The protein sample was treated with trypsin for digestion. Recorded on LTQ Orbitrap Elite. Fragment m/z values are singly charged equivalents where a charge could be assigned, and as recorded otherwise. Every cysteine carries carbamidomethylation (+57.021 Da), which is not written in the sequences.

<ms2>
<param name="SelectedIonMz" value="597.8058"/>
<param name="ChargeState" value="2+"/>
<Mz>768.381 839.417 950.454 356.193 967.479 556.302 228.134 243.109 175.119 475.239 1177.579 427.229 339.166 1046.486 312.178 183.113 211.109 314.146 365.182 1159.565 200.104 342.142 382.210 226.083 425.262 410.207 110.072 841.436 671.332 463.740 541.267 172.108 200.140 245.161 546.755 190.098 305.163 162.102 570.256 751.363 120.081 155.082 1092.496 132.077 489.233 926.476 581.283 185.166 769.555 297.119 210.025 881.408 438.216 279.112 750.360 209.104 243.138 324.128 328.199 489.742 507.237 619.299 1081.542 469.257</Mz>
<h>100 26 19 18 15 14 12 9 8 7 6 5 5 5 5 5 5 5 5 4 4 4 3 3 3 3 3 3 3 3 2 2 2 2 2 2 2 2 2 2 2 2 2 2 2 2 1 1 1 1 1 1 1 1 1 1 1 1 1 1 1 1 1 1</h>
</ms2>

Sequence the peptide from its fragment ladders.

Converting the precursor at m/z 597.8058 (2+) to neutral mass gives 1193.597 Da.

y series, read from the C-terminus, beginning at water plus a proton (19.018):
y1 175.119: +156.101 = R
y2 312.178: +137.059 = H
y3 425.262: +113.084 = L/I
y4 556.302: +131.040 = M
y5 671.332: +115.030 = D
y6 768.381: +97.049 = P
y7 839.417: +71.036 = A
y8 967.479: +128.062 = Q
Final y -> MH+: 227.13 = possibly A + R, or L/I + N, or Q + V (order not shown)

In the b series, reading runs from the N-terminus and begins at a proton (1.007):
b2 228.134: +227.127 = possibly A + R, or L/I + N, or Q + V (order not shown)
b3 356.193: +128.059 = Q
b4 427.229: +71.036 = A

Putting the steps together: (227.127 Da)QAPDMLHR. This is not a full sequence. L stands for leucine or isoleucine, which have the same mass.

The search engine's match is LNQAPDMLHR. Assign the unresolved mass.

227.127 = LN (calculated 227.127)
Its calculated mass is 1193.598 Da, and the precursor gives 1193.597.

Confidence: very strong
Peak identities:
- y6, 768.381
- y7, 839.417
- y8-NH3, 950.454
- b3, 356.193
- y8, 967.479
- y4, 556.302
- b2, 228.134
- NQ internal, 243.109
- y1, 175.119
- y8-H2O²⁺, 475.239
- b4, 427.229
- b3-NH3, 339.166
- y2, 312.178
- b2-NH3, 211.109
- NQA internal, 314.146
- QA internal, 200.104
- y3, 425.262
- b4-NH3, 410.207
- immonium H, 110.072
- y5, 671.332
- y9²⁺, 541.267
- QA-CO internal, 172.108
- a2, 200.140
- a3, 328.199